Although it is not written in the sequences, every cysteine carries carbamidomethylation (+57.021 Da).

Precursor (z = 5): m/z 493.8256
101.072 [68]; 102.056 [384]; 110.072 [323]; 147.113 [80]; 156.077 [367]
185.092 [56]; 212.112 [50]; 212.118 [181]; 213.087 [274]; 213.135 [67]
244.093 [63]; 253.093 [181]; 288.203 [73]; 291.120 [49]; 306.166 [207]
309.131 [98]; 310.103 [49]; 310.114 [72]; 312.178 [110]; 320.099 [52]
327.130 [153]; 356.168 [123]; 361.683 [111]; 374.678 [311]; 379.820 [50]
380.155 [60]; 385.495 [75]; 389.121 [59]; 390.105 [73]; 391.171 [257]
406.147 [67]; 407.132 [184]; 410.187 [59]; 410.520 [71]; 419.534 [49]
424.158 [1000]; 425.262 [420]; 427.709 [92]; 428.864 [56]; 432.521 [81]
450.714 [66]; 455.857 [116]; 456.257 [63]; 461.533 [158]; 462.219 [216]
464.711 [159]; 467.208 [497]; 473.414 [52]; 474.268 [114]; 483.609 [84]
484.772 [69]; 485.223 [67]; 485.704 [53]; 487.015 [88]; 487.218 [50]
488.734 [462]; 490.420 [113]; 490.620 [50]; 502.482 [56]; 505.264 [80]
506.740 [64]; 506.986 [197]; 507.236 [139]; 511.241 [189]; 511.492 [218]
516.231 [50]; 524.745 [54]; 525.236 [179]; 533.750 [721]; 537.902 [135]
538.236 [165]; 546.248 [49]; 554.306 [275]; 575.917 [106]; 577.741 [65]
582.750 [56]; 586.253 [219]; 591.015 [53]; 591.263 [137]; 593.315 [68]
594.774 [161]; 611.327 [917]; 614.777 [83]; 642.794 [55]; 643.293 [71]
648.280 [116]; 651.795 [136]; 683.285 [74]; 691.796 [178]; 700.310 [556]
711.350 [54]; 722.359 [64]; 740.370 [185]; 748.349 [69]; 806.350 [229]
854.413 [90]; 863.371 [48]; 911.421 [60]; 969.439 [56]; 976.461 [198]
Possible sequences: {"NGHDPGRGHQDLDPDNEGELRH": "99%"}
Modifications: none; Formula: C99H149N37O38; Matched intensity: 68%; Backbone bonds with an ion: 14 of 21; Taxon: Homo sapiens; Measured neutral mass: 2464.092 Da; Residues the ladder does not order: N1-H3, P5-H9, Q10-D11
Interpreted peaks: y1 156.077 | y2 312.178 | y3 425.262 | y3^2 213.135 | y4 554.306 | y5 611.327 | y5^2 306.166 | y6 740.370 | y7 854.413 | y7^2 427.709 | y8 969.439 | y8^2 485.223 | y9^2 533.750 | y9^3 356.168 | y10^2 591.263 | b3 309.131 | b4 424.158 | b9^2 464.711 | b11^2 586.253 | b11^3 391.171 | b12^2 642.794 | b12^3 428.864 | b13^2 700.310 | b13^3 467.208 | b15^2 806.350 | b15^3 537.902 | b16^2 863.371 | b16^3 575.917 | y5-H2O 593.315 | y6-H2O 722.359 | y6-H2O^2 361.683 | y9-H2O^2 524.745 | y9-NH3^2 525.236 | y10-NH3^2 582.750 | b3-H2O 291.120 | b4-H2O 406.147 | b4-NH3 407.132 | b11-NH3^2 577.741 | b13-NH3^2 691.796 | p-NH3^5 490.420 | DP-CO internal 185.092 | DP internal 213.087 | QD internal 244.093 | HD internal 253.093 | GHD internal 310.114 | PDN internal 327.130 | GELR internal 456.257 | PGRGH internal 505.264 | imm. Q 101.072 | imm. E 102.056 | imm. H 110.072 | p-NH3^5 isotope 490.620 | b15^3 isotope 538.236 | b12^2 isotope 643.293

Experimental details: The sample under study is from Homo sapiens. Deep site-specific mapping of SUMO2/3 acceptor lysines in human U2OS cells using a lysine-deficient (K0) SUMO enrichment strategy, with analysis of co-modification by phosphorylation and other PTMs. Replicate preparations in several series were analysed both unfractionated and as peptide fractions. The data were collected using HCD fragmentation.